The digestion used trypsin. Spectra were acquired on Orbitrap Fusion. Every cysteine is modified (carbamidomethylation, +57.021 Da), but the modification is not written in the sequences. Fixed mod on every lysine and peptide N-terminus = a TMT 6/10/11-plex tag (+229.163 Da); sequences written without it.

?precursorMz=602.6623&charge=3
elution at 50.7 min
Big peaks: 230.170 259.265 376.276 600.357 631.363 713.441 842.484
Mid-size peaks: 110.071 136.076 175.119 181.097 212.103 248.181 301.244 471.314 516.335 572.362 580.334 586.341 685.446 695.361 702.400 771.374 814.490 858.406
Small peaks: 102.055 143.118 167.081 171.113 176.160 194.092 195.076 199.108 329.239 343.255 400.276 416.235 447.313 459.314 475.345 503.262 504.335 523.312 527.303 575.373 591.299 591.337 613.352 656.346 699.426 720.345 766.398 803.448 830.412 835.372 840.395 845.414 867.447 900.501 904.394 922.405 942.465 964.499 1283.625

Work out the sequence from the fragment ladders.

Precursor m/z 602.6623 at 3+ works out to 1804.965 Da neutral mass.

y series, read from the C-terminus, beginning at water plus a proton (19.018):
y1 376.276: +357.258 = K(+229.16)
y2 523.312: +147.036 = M(+15.99)
y3 580.334: +57.022 = G
y4 695.361: +115.027 = D
y5 766.398: +71.037 = A
y6 867.447: +101.049 = T
y7 964.499: +97.052 = P
Mass difference, last y ion to MH+: 841.47 = a gap (residues unknown)

b ions read from the N-terminal end; the starting point is a proton (1.007):
b1 343.255: +342.248 = L/I with the terminal +229.16
b2 400.276: +57.021 = G
b3 471.314: +71.038 = A
b4 600.357: +129.043 = E
b5 713.441: +113.084 = L/I
b6 842.484: +129.043 = E

Spectrum assigned to LGAEIEPTADGM(ox)K (calc. 1804.965 Da). The ladders do not distinguish L from I.

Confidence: confident
Fragment assignments: 102.055 -> E immonium | 230.170 -> whole tag | 343.255 -> b1 | 376.276 -> y1 | 400.276 -> b2 | 459.314 -> y2-CH4SO | 471.314 -> b3 | 516.335 -> y3-CH4SO | 523.312 -> y2 | 572.362 -> a4 | 580.334 -> y3 | 600.357 -> b4 | 631.363 -> y4-CH4SO | 685.446 -> a5 | 695.361 -> y4 | 702.400 -> y5-CH4SO | 713.441 -> b5 | 766.398 -> y5 | 803.448 -> y6-CH4SO | 814.490 -> a6 | 842.484 -> b6 | 867.447 -> y6 | 900.501 -> y7-CH4SO | 964.499 -> y7